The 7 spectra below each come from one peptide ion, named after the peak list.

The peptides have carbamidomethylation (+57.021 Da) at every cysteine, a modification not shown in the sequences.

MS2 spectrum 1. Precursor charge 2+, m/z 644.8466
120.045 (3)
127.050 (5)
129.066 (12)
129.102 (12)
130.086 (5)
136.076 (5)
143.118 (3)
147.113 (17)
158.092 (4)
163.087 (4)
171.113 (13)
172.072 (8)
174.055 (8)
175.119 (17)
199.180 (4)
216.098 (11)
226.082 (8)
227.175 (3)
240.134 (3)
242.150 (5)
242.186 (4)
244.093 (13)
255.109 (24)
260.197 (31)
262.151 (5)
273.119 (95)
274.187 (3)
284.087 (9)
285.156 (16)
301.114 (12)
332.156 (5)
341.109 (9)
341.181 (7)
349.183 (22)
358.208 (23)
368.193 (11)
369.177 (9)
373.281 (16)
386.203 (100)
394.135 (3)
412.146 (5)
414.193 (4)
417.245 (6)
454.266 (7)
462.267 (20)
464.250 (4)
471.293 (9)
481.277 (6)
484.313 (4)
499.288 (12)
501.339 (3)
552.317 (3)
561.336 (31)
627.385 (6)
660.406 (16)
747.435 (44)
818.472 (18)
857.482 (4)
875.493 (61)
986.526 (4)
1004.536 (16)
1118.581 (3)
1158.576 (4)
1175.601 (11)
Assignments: 143.118 [a2], 158.092 [y1-NH3], 171.113 [b2], 175.119 [y1], 216.098 [internal GAS], 262.151 [y2], 285.156 [b3], 301.114 [internal GNE], 332.156 [y3-NH3], 349.183 [y3], 462.267 [y4], 561.336 [y5], 660.406 [y6], 747.435 [y7], 818.472 [y8], 857.482 [y9-H2O], 875.493 [y9], 986.526 [y10-H2O], 1004.536 [y10], 1118.581 [y11], 1158.576 [y12-NH3], 1175.601 [y12]
ID: LGNEGASVVISSR
Confidence: almost certain, 99%

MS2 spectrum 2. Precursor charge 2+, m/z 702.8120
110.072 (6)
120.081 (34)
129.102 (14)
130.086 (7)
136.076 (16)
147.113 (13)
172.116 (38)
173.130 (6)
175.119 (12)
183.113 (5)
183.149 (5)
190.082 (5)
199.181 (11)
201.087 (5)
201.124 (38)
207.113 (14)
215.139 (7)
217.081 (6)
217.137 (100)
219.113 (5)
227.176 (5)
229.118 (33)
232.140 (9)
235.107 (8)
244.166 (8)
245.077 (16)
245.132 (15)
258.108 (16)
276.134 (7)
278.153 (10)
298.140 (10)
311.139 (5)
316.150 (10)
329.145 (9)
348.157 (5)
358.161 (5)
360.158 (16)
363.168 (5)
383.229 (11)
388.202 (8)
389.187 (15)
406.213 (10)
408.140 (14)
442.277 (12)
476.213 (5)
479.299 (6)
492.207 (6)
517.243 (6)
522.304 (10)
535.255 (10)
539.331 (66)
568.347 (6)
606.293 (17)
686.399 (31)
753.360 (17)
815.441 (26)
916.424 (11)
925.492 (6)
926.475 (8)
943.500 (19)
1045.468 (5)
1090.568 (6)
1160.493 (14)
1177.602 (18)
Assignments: 120.081 [imm. F], 129.102 [y1-H2O], 130.086 [y1-NH3], 136.076 [imm. Y], 147.113 [y1], 217.137 [a2], 245.132 [b2], 278.153 [y2], 329.145 [internal AEQ], 348.157 [internal FAE], 358.161 [internal LDE], 360.158 [b3], 388.202 [y3-H2O], 389.187 [y3-NH3], 406.213 [y3], 408.140 [internal DEY], 476.213 [internal FAEQ], 517.243 [y4-H2O], 535.255 [y4], 606.293 [y5], 753.360 [y6], 916.424 [y7], 1045.468 [y8], 1160.493 [y9]
ID: MLDEYFAEQMK
Confidence: almost certain, 99%

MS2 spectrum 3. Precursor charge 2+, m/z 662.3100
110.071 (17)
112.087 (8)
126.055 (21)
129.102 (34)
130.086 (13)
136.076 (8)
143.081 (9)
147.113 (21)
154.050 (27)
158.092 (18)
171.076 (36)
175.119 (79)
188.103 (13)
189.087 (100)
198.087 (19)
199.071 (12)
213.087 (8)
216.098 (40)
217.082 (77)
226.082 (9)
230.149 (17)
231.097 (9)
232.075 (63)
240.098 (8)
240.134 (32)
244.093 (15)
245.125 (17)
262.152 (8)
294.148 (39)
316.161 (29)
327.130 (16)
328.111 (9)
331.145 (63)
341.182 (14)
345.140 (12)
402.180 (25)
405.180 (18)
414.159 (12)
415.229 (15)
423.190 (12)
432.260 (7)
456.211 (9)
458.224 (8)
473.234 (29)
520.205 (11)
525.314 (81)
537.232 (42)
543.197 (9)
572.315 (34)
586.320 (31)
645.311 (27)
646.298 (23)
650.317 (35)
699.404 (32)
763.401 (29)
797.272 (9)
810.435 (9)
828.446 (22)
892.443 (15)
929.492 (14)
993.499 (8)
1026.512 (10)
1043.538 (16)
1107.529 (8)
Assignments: 129.102 [y1-H2O], 130.086 [y1-NH3], 147.113 [y1], 189.087 [a2], 199.071 [b2-H2O], 217.082 [b2], 230.149 [y2-CH4SO], 294.148 [y2], 327.130 [internal ENT-H2O], 345.140 [internal ENT], 405.180 [y3-H2O], 414.159 [b4-H2O], 423.190 [y3], 458.224 [internal NTEL], 473.234 [y4-CH4SO], 520.205 [y4-NH3], 537.232 [y4], 586.320 [y5-CH4SO], 650.317 [y5], 699.404 [y6-CH4SO], 763.401 [y6], 828.446 [y7-CH4SO], 892.443 [y7], 929.492 [y8-CH4SO], 993.499 [y8], 1043.538 [y9-CH4SO], 1107.529 [y9]
ID: SENTELLNEM[Oxidation]K
Confidence: almost certain, 99%

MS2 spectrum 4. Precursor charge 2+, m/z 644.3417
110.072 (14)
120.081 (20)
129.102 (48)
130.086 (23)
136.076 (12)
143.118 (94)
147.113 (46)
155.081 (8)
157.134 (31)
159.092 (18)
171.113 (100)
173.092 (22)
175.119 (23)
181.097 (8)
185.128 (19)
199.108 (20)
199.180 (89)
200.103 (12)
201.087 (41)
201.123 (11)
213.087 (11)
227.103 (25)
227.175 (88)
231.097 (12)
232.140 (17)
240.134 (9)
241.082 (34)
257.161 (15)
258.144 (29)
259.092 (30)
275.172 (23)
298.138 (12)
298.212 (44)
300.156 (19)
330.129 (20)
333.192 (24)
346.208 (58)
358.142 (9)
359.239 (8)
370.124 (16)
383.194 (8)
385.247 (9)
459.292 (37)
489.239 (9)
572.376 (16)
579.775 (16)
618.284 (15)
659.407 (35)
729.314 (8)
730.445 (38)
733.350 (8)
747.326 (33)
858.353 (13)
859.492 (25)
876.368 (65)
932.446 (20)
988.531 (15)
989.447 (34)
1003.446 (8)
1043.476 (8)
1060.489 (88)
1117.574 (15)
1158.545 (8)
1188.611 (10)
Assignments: 129.102 [y1-H2O], 130.086 [y1-NH3], 143.118 [a2], 147.113 [y1], 171.113 [b2], 257.161 [y2-H2O], 258.144 [y2-NH3], 275.172 [y2], 298.212 [internal LLA], 300.156 [b3], 330.129 [internal AEE], 346.208 [y3], 385.247 [internal ASLL], 459.292 [y4], 572.376 [y5], 659.407 [y6], 730.445 [y7], 859.492 [y8], 988.531 [y9], 1117.574 [y10], 1188.611 [y11]
ID: VAEEEASLLAQK
Confidence: almost certain, 99%

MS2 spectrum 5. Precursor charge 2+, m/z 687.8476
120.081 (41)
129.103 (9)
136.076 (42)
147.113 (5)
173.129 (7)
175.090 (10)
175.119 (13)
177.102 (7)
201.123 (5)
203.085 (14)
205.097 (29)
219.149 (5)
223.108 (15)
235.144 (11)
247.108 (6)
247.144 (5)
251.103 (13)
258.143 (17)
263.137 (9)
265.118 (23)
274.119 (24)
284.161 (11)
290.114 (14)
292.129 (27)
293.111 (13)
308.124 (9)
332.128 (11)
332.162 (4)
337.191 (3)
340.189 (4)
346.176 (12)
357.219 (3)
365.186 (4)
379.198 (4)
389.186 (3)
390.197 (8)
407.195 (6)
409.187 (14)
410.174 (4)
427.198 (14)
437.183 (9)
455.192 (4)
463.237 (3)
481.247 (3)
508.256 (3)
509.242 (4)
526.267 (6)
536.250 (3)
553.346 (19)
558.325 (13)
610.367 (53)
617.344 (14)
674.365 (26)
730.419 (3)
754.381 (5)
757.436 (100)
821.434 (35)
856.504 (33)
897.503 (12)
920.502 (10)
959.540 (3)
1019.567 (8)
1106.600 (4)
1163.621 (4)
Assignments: 120.081 [imm. F], 136.076 [imm. Y], 175.119 [y1], 177.102 [a2], 205.097 [b2], 274.119 [b3-H2O], 290.114 [internal GSY-H2O], 292.129 [b3], 308.124 [internal GSY], 407.195 [internal GSYV], 427.198 [a4], 437.183 [b4-H2O], 455.192 [b4], 536.250 [b5-H2O], 553.346 [y5-CH4SO], 610.367 [y6-CH4SO], 617.344 [y5], 674.365 [y6], 757.436 [y7-CH4SO], 821.434 [y7], 856.504 [y8-CH4SO], 920.502 [y8], 1019.567 [y9-CH4SO], 1106.600 [y10-CH4SO], 1163.621 [y11-CH4SO]
ID: FGSYVFGPVVM[Oxidation]R
Confidence: almost certain, 99%

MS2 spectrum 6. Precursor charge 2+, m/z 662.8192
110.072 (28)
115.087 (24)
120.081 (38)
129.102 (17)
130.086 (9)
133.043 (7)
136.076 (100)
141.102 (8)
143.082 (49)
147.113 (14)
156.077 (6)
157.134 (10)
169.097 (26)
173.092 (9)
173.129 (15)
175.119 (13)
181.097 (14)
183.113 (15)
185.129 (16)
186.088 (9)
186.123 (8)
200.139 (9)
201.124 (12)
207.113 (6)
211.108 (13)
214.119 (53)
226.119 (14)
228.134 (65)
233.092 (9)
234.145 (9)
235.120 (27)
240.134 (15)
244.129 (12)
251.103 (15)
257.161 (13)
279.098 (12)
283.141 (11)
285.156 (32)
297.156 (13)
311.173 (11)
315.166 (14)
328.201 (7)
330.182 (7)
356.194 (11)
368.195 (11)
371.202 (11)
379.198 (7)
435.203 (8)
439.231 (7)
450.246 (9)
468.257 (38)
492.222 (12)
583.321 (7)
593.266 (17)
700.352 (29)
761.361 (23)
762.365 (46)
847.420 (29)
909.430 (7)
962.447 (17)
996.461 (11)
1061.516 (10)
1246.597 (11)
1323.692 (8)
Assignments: 110.072 [imm. H], 120.081 [imm. F], 129.102 [y1-H2O], 130.086 [y1-NH3], 136.076 [imm. Y], 147.113 [y1], 234.145 [y2], 251.103 [a2], 279.098 [b2], 285.156 [internal NGL], 371.202 [y3], 450.246 [y4-H2O], 468.257 [y4]
ID: YDNGLFFPHSK
Confidence: almost certain, 99%

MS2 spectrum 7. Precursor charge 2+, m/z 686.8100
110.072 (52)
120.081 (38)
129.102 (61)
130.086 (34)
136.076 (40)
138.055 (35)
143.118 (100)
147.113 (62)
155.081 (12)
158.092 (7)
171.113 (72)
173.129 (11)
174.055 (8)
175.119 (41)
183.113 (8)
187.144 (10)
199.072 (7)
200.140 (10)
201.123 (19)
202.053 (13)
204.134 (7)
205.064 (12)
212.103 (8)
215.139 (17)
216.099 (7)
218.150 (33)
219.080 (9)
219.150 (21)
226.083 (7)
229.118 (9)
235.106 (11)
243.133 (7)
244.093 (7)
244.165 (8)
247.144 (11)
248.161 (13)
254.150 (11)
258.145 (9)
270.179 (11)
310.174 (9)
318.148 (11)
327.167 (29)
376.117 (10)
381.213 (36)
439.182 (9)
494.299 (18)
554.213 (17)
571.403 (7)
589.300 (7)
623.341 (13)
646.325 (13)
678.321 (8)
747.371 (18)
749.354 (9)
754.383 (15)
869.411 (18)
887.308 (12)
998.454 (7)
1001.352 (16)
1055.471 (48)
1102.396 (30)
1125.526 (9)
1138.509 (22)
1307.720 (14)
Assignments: 129.102 [y1-H2O], 130.086 [y1-NH3], 136.076 [imm. Y], 143.118 [a2], 147.113 [y1], 171.113 [b2], 200.140 [y2-H2O], 201.123 [y2-NH3], 205.064 [internal M[Oxidation]G], 215.139 [internal EL-CO], 218.150 [y2], 219.080 [internal AM[Oxidation]], 235.106 [internal YA], 243.133 [internal EL], 254.150 [b3-CH4SO], 318.148 [b3], 376.117 [internal EDM], 381.213 [y3], 494.299 [y4], 623.341 [y5], 754.383 [y6], 869.411 [y7], 998.454 [y8], 1055.471 [y9], 1138.509 [y10-CH4SO]
ID: VAM[Oxidation]GEDMELYAK
Confidence: almost certain, 99%

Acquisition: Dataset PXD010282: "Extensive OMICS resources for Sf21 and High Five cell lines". The study covers Spodoptera frugiperda and Trichoplusia ni. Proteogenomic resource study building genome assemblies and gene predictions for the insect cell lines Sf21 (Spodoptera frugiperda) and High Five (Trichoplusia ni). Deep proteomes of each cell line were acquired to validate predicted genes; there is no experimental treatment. Protease: trypsin. Note that fragments of known charge are reported as if singly charged.